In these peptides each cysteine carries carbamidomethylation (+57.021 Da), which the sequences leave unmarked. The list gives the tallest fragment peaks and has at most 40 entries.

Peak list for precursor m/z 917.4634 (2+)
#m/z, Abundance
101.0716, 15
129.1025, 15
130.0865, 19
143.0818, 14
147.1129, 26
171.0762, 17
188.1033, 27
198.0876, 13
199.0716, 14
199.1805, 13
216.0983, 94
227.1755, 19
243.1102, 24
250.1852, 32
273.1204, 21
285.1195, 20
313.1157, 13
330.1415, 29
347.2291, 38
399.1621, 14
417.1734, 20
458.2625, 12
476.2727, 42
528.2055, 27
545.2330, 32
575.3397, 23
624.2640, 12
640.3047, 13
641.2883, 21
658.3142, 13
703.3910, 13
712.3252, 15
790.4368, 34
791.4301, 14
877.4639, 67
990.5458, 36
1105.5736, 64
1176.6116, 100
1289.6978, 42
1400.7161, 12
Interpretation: NTSNQLADLSSQVESIK
Chance of being right: 99%
Alternative assignments: nothing close
PTMs: none; Calculated monoisotopic mass: 1832.9116 Da; Error: +0.4 ppm; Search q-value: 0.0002; From protein: Methylcytosine dioxygenase TET1 (Tet1, Q3URK3); Organism: Mus musculus; Residues the ladder does not order: N1-T2, S3-N4, S11-Q12, S15-I16
Marked peaks: y1 = 147.1129, y3 = 347.2291, y4 = 476.2727, y5 = 575.3397, y7 = 790.4368, y8 = 877.4639, y9 = 990.5458, y10 = 1105.5736, y11 = 1176.6116, y12 = 1289.6978, b2 = 216.0983, b4 = 417.1734, b5 = 545.2330, b6 = 658.3142, y1-H2O = 129.1025, y1-NH3 = 130.0865, y4-H2O = 458.2625, y13-NH3 = 1400.7161, b2-H2O = 198.0876, b2-NH3 = 199.0716, b3-H2O = 285.1195, b4-H2O = 399.1621, b5-NH3 = 528.2055, b6-H2O = 640.3047, b6-NH3 = 641.2883, b7-NH3 = 712.3252, a2 = 188.1033, NQ internal = 243.1102, SNQ internal = 330.1415, imm(Q) = 101.0716

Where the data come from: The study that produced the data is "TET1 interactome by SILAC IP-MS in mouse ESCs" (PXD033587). This sample is of Mus musculus origin. Sample conditions: material: embryonic stem cells; silac mix: Tet1 FLAG IP (light) vs empty vector IP (heavy). Enzymatic digestion was performed using trypsin. Tandem mass spectra were obtained on LTQ Orbitrap Velos by means of HCD fragmentation.